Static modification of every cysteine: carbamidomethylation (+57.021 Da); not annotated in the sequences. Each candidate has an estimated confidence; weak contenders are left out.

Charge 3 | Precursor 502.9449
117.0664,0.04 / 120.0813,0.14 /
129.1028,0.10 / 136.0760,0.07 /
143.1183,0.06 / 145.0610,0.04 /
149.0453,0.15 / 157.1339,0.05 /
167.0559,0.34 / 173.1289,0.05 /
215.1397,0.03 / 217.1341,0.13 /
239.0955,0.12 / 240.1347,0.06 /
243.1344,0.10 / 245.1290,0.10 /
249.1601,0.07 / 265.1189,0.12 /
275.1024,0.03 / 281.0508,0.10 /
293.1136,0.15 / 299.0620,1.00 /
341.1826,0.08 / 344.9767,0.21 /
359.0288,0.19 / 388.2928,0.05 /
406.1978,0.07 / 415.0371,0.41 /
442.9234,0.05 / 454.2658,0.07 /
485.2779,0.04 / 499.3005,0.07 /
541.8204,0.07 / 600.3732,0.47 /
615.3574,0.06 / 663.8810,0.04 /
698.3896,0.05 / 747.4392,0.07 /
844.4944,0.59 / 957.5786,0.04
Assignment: GSIEYIPFPDKLK
Assignment confidence: 0.99
Molecular formula: C72H111N15O20
Calculated monoisotopic mass: 1505.8130 Da
Precursor error: -0.1 ppm
Explained intensity: 34%
Cleavages seen: 6 of 12
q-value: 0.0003
Observed mass: 1505.813 Da
Order not fixed by the main ion series: G1-S2, I3-Y5, P9-D10, K11-K13
Ion assignments:
844.4944 y7
600.3732 y5
120.0813 Imm-F
129.1028 y1-H2O
341.1826 internal PDK
454.2658 internal PDKL
406.1978 internal IEY
136.0760 Imm-Y
747.4392 y6
240.1347 b3-H2O
698.3896 internal PFPDKL
388.2928 y3
957.5786 y8
145.0610 b2
117.0664 a2

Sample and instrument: The sample analysed here came from Enterobacter cloacae. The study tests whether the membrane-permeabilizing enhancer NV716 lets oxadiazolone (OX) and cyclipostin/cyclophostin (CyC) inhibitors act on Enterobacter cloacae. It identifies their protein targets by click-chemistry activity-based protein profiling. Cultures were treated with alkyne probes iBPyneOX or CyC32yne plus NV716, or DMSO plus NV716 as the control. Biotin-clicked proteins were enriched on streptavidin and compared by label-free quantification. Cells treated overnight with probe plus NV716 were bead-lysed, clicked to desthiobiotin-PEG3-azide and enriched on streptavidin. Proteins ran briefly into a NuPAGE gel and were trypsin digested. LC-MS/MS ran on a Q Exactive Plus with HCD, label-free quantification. Conditions of this sample: strain: ATCC 23355; material: cell lysate; extract: streptavidin enrichment of click-labelled proteins. Protein digestion was performed with trypsin. Recorded on Q Exactive Plus. The peak lists were processed by MaxQuant, which moves fragments of known charge to their 1+ m/z.